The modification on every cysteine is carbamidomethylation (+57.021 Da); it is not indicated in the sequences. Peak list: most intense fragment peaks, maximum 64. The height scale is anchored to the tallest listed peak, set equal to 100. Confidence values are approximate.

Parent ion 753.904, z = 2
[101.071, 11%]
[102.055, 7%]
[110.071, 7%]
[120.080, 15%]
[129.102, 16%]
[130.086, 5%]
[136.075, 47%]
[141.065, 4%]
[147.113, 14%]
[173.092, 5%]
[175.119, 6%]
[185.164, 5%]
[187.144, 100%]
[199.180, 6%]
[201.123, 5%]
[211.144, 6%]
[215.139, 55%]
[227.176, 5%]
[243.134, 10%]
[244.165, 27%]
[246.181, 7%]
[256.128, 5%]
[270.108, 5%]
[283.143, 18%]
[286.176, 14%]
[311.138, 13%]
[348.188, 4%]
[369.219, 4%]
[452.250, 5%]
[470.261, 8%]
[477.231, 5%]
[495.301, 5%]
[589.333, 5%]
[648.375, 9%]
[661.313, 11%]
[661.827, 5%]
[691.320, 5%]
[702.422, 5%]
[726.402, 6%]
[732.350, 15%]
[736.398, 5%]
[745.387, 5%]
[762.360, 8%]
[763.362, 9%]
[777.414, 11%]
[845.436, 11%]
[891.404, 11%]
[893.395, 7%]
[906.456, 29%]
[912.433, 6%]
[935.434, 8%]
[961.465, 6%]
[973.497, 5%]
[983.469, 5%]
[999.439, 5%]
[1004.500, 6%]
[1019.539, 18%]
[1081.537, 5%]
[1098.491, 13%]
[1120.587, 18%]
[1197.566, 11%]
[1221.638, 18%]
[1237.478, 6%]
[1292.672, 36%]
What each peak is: y1 at 147.113; y2 at 244.165; y6 at 648.375; y7 at 777.414; y8 at 906.456; y9 at 1019.539; y10 at 1120.587; y11 at 1221.638; y12 at 1292.672; b2 at 215.139; b3 at 286.176; y1-18 at 129.102; y1-17 at 130.086; b5-18 at 470.261; a2 at 187.144; parent-17(2+) at 745.387; int AT at 173.092; int SL at 201.123; int LP at 211.144; int IE at 243.134; immonium E at 102.055; immonium F at 120.080
Rank 1: TIATTIEEGFSLPK
Match confidence: very strong, 99%
Mods: none
Theoretical neutral mass: 1505.7977 Da
Backbone bonds with an ion: 9 of 13
Observed mass: 1505.793 Da
Order not fixed by the main ion series: T1-I2, G9-L12
Probable second peptide in the scan: YDTMHGQFDGTIEADVENSK (3+, m/z 752.99): y3 at 348.188; y4 at 477.231; y6 at 691.320; y7 at 762.360; y8 at 891.404

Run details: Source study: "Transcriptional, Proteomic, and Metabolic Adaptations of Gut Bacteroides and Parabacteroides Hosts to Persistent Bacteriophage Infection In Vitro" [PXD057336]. The study asks how gut Bacteroides and Parabacteroides hosts adapt to persistent phage infection (crAss-like and other phages), allowing phage and host to coexist. Four phage-host pairs were serially co-cultured with phage, or without phage as controls, for 5 days in FAB medium, with 4 biological replicates each. Cell pellets and culture supernatants were collected at mid-log phase on day 5 for proteomics. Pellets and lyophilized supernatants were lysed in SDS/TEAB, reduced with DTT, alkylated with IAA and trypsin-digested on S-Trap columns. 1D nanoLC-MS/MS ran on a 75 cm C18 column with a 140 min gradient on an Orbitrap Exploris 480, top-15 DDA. Digestion of the proteins employed trypsin. Instrument used: Orbitrap Exploris 480. Fragmentation used: HCD.